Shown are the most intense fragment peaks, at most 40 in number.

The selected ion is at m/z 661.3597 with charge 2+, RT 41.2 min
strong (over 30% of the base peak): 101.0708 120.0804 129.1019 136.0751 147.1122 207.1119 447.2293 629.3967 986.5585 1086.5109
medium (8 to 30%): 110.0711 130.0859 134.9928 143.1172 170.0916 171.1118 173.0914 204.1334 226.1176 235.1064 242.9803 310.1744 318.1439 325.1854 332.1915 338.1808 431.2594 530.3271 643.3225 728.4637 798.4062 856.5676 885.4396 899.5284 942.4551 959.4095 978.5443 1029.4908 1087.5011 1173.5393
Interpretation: ATYSGNVVVVQGK
Assignment confidence: firm, 99%
Competing matches: n/a
Modified residues: none
Molecular formula: C58H96N16O19
Precursor mass error: +0.8 ppm
Explained intensity: 42%
Cleavages seen: 10 of 12
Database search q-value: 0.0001
Taxon: Vibrio cholerae
Observed mass: 1320.705 Da
Ion assignments: 101.0708: immonium Q, 129.1019: y1-H2O, 130.0859: y1-NH3, 136.0751: immonium Y, 147.1122: y1, 173.0914: b2, 204.1334: y2, 318.1439: b3-H2O, 332.1915: y3, 431.2594: y4, 530.3271: y5, 629.3967: y6, 728.4637: y7, 899.5284: y9, 986.5585: y10

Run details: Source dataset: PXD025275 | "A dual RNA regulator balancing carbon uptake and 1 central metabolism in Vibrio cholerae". The biological source of the sample is Vibrio cholerae O1 biovar El Tor str. N16961. The sample: material: cell lysate immunoprecipitate; genotype: wild type with SPA-tagged vcdP over-expression plasmid; treatment: anti-FLAG pull-down; medium: LB; time: mid-log phase. The proteins underwent trypsin digestion. The peptide ions were fragmented by HCD; the mass spectrometer was Q Exactive Plus.